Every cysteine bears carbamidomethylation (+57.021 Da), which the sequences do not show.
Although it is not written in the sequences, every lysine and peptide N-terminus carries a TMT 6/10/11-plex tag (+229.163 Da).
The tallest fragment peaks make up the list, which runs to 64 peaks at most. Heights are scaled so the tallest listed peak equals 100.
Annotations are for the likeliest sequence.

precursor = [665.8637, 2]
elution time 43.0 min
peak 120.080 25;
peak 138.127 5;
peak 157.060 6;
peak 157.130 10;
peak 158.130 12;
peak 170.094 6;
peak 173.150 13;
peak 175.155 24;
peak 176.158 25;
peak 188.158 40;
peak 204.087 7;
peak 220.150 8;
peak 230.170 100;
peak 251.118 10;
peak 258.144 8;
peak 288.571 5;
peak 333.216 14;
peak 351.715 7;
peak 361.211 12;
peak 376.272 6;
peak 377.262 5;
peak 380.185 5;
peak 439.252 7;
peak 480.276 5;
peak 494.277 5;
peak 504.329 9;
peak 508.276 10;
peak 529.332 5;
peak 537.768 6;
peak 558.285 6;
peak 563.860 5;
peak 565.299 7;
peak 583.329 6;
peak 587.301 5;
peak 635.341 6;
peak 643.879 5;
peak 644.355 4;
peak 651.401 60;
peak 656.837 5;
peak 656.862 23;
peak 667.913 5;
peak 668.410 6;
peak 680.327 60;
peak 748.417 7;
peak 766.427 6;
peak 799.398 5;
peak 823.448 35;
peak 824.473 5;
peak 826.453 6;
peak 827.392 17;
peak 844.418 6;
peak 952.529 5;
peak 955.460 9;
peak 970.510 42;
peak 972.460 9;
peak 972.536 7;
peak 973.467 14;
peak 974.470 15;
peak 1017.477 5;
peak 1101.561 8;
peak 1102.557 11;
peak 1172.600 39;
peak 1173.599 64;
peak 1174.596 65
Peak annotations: Imm-F at 120.08, tag ion at 230.17, a1 at 333.22, b1 at 361.21, y1 at 376.27, a2 at 480.28, y2 at 504.33, b2 at 508.28, b3 at 565.30, y3 at 651.40, parent-H2O++ at 656.86, b4 at 680.33, y4-H2O at 748.42, y4 at 766.43, a5 at 799.40, y5 at 823.45, b5 at 827.39, b6 at 955.46, y6 at 970.51
Matches: {"MFGDFQK": "firm"}
PTMs: only the fixed ones; Explained intensity: 46%; Bond coverage: 6 of 6; Neutral mass: 1329.713 Da; Stretches of unproven order: none

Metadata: The sample: organism: Haematococcus pluvialis; material: extracellular vesicles from culture medium; treatment: high light (350 µmol/m2/s) and sodium acetate (45 mM) stress; extract: exosome protein extraction kit, tryptic peptides; method: TMT labelling, HPLC fractionation, LC-MS/MS. Digestion was done with trypsin.